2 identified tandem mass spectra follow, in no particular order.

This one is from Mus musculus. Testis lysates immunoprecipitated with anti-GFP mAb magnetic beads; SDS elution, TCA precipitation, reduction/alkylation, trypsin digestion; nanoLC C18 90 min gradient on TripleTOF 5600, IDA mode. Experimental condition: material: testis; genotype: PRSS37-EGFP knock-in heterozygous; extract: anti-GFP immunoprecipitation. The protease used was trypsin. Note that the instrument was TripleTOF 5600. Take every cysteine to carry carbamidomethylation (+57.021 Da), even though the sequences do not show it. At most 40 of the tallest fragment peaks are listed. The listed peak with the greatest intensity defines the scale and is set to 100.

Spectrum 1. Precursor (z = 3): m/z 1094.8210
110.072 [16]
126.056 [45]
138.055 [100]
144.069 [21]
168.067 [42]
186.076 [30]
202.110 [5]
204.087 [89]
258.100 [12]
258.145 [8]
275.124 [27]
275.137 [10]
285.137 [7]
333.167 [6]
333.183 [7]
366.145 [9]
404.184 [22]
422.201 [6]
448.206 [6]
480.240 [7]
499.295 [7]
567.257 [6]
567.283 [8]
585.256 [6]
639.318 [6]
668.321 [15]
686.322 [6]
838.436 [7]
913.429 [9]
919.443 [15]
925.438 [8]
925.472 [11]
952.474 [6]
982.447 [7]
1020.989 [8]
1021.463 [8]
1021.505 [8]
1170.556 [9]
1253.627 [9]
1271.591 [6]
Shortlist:
1) HHFYTNISGLTSFGEK carrying about 1445 Da of N-glycan of unsettled composition (confidence 0.90)
Measured neutral mass: 3281.441 Da
Peak identities: ox HexNAc fragment = 138.055 | ox HexNAc = 204.087 | ox HexNAc-2H2O = 168.067 | ox HexNAc-H2O = 186.076 | b2 = 275.124 | b3-H2O = 404.184 | H immonium = 110.072 | Y0++ = 919.443 | y6 = 668.321 | y9 = 925.472 | y5-H2O++ = 275.137 | b10 = 1170.556 | ox HexHexNAc = 366.145 | b7 = 913.429 | y12 = 1253.627 | y2-H2O = 258.145 | y5 = 567.283 | y10-NH3 = 1021.505 | Y1++ = 1020.989 | y4 = 480.240 | y3 = 333.183 | y8 = 838.436 | b8-H2O = 982.447 | b4 = 585.256 | b3 = 422.201 | b7-H2O++ = 448.206 | b4-H2O = 567.257

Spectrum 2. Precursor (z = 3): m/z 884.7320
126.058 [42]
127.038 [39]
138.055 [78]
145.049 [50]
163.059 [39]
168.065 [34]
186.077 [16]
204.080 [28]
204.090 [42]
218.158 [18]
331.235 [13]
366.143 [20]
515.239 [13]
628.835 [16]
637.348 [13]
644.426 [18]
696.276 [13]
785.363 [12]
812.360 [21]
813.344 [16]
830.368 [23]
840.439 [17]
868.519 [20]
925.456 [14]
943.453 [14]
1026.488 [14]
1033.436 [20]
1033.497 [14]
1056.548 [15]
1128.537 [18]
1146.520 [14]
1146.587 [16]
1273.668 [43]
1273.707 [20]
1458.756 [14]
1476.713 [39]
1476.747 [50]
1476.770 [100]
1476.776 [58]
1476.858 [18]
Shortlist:
1) YQN[+1378.4757]HSTVIIAK (confidence 0.90)
PTMs: an N-glycan of composition HexNAc2Hex6 on N3 | Calculated mass: 2651.1583 Da | Explained intensity: 46% | Measured neutral mass: 2651.174 Da
Peak identities: Y1 = 1476.770 | ox HexNAc fragment = 138.055 | ox HexNAc = 204.090 | ox HexNAc-2H2O = 168.065 | b7 = 830.368 | b7-H2O = 812.360 | Y0 = 1273.707 | y8 = 868.519 | ox HexHexNAc = 366.143 | y6 = 644.426 | Y2++ = 840.439 | ox HexNAc-H2O = 186.077 | b7-NH3 = 813.344 | b9 = 1056.548 | b8 = 943.453 | b8-H2O = 925.456 | Y0++ = 637.348 | y3 = 331.235